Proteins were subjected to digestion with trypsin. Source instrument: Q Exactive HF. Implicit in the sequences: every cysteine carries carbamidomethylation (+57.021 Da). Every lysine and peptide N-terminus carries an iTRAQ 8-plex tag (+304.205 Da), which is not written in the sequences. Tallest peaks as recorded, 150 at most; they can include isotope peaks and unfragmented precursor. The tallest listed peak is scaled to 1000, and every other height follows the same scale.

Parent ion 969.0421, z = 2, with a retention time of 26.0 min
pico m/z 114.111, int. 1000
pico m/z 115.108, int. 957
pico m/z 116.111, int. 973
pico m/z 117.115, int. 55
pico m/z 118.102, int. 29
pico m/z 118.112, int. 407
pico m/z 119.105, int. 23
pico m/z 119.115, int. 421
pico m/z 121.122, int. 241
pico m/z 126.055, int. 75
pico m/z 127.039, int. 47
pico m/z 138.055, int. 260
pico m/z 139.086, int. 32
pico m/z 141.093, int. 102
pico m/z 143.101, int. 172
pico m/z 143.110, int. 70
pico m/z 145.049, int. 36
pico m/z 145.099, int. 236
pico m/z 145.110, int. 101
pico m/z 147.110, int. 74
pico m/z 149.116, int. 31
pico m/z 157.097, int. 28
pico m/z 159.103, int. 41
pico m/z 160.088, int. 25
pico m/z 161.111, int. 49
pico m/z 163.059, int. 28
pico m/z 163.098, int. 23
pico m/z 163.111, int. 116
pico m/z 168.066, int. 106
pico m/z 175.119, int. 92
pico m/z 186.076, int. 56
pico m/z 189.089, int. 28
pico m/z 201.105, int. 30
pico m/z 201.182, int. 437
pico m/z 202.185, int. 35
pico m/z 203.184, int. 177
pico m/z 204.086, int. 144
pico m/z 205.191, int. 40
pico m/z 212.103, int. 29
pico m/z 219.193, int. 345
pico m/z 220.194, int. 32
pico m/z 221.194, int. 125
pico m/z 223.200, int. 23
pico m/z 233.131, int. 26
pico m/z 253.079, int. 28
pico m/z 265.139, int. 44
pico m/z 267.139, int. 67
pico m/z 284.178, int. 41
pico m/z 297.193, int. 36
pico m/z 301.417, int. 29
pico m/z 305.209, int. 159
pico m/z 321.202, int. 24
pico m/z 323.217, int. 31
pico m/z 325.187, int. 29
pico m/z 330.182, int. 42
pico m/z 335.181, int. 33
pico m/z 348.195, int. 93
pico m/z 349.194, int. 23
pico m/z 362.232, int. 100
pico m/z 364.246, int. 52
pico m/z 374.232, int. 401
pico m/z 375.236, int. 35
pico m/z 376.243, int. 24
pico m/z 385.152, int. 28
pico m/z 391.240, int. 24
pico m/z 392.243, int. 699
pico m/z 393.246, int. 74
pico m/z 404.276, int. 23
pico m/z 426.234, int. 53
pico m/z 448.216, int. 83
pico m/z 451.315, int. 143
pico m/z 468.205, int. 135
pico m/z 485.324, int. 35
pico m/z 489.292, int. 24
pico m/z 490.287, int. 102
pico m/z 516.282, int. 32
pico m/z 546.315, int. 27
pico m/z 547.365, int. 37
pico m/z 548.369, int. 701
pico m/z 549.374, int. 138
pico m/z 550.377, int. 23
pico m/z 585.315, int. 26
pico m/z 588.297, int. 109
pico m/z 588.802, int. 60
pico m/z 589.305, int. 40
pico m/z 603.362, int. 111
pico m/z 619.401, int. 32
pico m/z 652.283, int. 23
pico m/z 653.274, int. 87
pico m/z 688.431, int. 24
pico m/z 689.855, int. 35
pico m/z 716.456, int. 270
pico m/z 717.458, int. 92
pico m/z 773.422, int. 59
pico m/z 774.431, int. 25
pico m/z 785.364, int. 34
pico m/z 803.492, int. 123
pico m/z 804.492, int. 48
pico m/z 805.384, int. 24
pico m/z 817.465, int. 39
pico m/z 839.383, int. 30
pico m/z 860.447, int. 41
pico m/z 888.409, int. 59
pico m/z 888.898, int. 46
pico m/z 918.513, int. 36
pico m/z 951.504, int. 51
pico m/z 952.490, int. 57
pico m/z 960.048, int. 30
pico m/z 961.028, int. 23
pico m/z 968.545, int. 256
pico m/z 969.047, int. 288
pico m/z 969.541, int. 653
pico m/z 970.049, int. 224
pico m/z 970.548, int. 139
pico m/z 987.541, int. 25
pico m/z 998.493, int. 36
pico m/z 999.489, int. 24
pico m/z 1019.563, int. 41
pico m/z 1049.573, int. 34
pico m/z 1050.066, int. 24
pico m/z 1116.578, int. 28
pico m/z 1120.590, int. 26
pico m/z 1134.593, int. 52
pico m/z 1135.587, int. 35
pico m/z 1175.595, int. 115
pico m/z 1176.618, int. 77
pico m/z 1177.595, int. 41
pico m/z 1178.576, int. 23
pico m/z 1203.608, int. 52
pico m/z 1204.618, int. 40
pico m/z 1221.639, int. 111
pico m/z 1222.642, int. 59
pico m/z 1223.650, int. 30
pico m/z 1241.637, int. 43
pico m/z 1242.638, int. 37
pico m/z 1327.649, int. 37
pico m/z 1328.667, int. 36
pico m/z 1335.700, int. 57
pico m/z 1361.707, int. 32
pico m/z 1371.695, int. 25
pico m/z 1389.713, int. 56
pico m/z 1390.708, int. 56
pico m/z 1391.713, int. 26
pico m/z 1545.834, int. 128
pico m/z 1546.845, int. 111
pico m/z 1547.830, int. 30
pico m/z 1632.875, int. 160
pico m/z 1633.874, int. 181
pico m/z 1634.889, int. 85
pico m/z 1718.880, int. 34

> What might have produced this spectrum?
SPGGITTSESPAPK (near certain)

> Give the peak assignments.
114.111 = tag reporter | 116.111 = tag reporter | 115.108 = tag reporter | 548.369 = y2 | 392.243 = b1 | 119.115 = tag reporter | 118.112 = tag reporter | 716.456 = y4 | 121.122 = tag reporter | 305.209 = tag ion | 451.315 = y1 | 549.374 = y2 13C | 1545.834 = y13 | 803.492 = y5 | 1546.845 = y13 13C | 717.458 = y4 13C | 393.246 = b1 13C | 773.422 = y13++ | 1390.708 = b12 13C | 1389.713 = b12 | 117.115 = tag reporter | 426.234 = int(PGGIT) | 364.246 = a1 | 1203.608 = b10-H2O | 1134.593 = b9 | 804.492 = y5 13C | 1019.563 = y7 | 1204.618 = b10-H2O 13C | 817.465 = b6 | 918.513 = b7 | 1135.587 = b9 13C | 1361.707 = a12 | 619.401 = y3 | 960.048 = precursor-H2O++ | 118.102 = tag reporter | 212.103 = int(PGG) | 325.187 = int(PGGI) | 1116.578 = b9-H2O | 546.315 = b3 | 1391.713 = b12 13C2 | 987.541 = b8-H2O | 1371.695 = b12-H2O | 489.292 = b2 | 119.105 = tag reporter | 550.377 = y2 13C2

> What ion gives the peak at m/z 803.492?
Peak at m/z 803.492, assigned y5: the last 5 residues (SPAPK), charge 1+.